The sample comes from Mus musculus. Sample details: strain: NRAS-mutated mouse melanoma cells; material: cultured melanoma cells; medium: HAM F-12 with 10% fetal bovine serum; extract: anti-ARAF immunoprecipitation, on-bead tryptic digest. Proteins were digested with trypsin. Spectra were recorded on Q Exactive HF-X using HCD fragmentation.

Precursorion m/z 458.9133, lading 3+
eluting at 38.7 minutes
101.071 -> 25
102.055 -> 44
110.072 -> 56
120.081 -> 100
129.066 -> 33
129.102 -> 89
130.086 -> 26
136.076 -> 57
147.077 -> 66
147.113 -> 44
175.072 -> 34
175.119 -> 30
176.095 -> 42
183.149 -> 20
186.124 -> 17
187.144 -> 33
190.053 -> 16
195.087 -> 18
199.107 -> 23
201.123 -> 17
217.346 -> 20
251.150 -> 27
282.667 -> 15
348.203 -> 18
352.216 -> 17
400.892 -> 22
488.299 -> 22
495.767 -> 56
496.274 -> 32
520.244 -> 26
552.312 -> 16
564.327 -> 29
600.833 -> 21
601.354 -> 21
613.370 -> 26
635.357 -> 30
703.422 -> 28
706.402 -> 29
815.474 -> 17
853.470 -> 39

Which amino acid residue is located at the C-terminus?
Residue: lysine (K).

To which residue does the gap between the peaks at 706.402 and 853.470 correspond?
The separation is 147.068, consistent with phenylalanine (F) at residue mass 147.068.

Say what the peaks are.
120.081 is imm F; 129.102 is y1-H2O; 147.077 is a2; 110.072 is imm H; 495.767 is y9^2+; 147.113 is y1; 853.470 is y8; 175.072 is b2; 129.066 is int AG; 635.357 is y6; 564.327 is y5; 706.402 is y7; 251.150 is int LH; 130.086 is y1-NH3; 101.071 is int AG-CO; 400.892 is y11^3+; 600.833 is y11^2+; 348.203 is int PLH; 552.312 is y10^2+; 282.667 is y5^2+

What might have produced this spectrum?
SSPLHFAAGFGRK, high, 99%